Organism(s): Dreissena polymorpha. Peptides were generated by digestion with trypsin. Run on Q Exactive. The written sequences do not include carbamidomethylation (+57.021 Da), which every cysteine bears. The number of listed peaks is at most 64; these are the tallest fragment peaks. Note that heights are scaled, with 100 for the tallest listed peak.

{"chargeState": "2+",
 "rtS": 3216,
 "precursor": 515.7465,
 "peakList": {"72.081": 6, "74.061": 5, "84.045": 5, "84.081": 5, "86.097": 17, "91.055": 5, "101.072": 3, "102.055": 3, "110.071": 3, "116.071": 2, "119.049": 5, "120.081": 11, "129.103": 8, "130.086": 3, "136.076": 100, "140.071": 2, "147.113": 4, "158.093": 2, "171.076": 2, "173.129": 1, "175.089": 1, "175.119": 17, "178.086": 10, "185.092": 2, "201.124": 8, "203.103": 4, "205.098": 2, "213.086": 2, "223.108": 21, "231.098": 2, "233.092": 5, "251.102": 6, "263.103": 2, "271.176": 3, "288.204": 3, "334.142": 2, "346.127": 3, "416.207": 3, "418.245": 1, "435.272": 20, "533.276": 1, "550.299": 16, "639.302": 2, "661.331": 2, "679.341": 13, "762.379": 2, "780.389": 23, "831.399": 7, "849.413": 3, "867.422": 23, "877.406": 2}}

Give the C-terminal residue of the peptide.
Arginine (R)

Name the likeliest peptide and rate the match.
YSTEDFLR (99%)

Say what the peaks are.
136.076 = Y immonium, 867.422 = y7, 780.389 = y6, 223.108 = a2, 435.272 = y3, 175.119 = y1, 86.097 = L/I immonium, 550.299 = y4, 679.341 = y5, 120.081 = F immonium, 251.102 = b2, 74.061 = T immonium, 84.045 = E-H2O immonium, 233.092 = b2-H2O, 203.103 = int TE-CO, 288.204 = y2, 271.176 = y2-NH3, 102.055 = E immonium, 849.413 = y7-H2O, 346.127 = int TED, 661.331 = y5-H2O, 231.098 = int TE, 158.093 = y1-NH3, 263.103 = int DF, 213.086 = int TE-H2O, 334.142 = b3-H2O, 762.379 = y6-H2O, 533.276 = y4-NH3, 418.245 = y3-NH3

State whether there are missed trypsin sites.
Missed cleavages: none.